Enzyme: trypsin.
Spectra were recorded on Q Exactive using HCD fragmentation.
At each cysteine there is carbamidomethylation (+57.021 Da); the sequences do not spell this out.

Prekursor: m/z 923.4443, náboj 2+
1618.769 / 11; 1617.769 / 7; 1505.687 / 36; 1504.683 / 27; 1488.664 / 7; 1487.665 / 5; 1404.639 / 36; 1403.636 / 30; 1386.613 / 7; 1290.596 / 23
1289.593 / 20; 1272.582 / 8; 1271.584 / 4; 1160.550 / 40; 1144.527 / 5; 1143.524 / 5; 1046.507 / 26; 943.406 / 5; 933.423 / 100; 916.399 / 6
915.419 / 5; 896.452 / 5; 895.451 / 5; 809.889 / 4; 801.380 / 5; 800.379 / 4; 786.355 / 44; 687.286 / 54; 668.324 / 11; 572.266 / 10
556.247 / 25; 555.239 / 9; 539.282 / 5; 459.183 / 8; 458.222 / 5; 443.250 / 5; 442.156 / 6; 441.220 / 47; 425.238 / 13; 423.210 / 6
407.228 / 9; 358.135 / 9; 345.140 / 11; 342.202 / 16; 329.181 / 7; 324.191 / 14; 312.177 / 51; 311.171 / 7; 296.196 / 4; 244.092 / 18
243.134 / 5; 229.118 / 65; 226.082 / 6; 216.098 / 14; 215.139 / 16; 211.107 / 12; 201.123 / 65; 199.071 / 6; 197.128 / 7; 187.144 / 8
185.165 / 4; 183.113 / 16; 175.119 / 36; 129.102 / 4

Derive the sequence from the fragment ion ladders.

In neutral form, the 2+ precursor at m/z 923.4443 has a mass of 1844.874 Da.

With water plus a proton (19.018) as the starting point, the y ladder from the C-terminus reads:
y1 175.119: +156.101 = R
y2 312.177: +137.058 = H
y3 441.220: +129.043 = E
y4 556.247: +115.027 = D
y5 687.286: +131.039 = M
y6 786.355: +99.069 = V
y7 933.423: +147.068 = F
y8 1046.507: +113.084 = L/I
y9 1160.550: +114.043 = N
y10 1289.593: +129.043 = E
y11 1403.636: +114.043 = N
y12 1504.683: +101.047 = T
y13 1617.769: +113.086 = L/I
Subtract the last y ion from the whole peptide (MH+): 228.11 = a gap (could be D + L/I, or E + V, or M + P, in either order)

b ladder, read from the N-terminal end, beginning with a proton (1.007):
b2 229.118: +228.111 = a gap (could be D + L/I, or E + V, or M + P, in either order)
b3 342.202: +113.084 = L/I
b4 443.250: +101.048 = T
b? 800.379: +357.129 = a stretch that the mass alone does not identify

These singly charged ions give only part of the sequence: {228.111}LTNENLFVMDEHR. Any L could be I.

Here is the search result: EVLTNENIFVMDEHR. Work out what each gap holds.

228.111: EV, 228.111 by calculation
Its calculated mass is 1844.873 Da, and the precursor gives 1844.874.

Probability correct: 0.99
Fragment ions:
175.119: y1 +R
312.177: y2 +H
441.220: y3 +E
556.247: y4 +D
687.286: y5 +M
786.355: y6 +V
933.423: y7 +F
1046.507: y8 +I
1160.550: y9 +N
1289.593: y10 +E
1403.636: y11 +N
1504.683: y12 +T
1617.769: y13 +L
229.118: b2 +EV
342.202: b3 +L
443.250: b4 +T
800.379: b7 +NEN
423.210: y3-H2O
915.419: y7-H2O
916.399: y7-NH3
1143.524: y9-NH3
572.266: y9-NH3++
1271.584: y10-H2O
1386.613: y11-NH3
1487.665: y12-NH3
211.107: b2-H2O
324.191: b3-H2O
425.238: b4-H2O
539.282: b5-H2O
668.324: b6-H2O
895.451: b8-H2O
201.123: a2
187.144: int(LT-CO)
197.128: int(LT-H2O)
215.139: int(LT)
216.098: int(TN)
226.082: int(NE-H2O)
244.092: int(NE)
311.171: int(LTN-H2O)
329.181: int(LTN)
345.140: int(TNE)
358.135: int(NEN)
458.222: int(LTNE)
459.183: int(TNEN)
896.452: b8-H2O iso1
1144.527: y9-NH3 iso1
1290.596: y10 iso1
1404.639: y11 iso1
1488.664: y12-NH3 iso1
1505.687: y12 iso1
1618.769: y13 iso1